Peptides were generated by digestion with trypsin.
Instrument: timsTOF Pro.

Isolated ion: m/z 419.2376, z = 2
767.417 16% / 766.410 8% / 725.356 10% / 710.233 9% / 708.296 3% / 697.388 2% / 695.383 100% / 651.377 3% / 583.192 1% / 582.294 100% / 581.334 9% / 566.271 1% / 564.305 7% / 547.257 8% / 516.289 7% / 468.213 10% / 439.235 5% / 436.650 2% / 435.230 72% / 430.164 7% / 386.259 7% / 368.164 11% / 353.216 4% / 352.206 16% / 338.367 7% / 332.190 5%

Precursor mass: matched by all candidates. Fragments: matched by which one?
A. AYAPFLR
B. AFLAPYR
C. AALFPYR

C, AALFPYR.

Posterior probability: 0.90
Annotation: y3 at 435.230; y4 at 582.294; y5 at 695.383; y6 at 766.410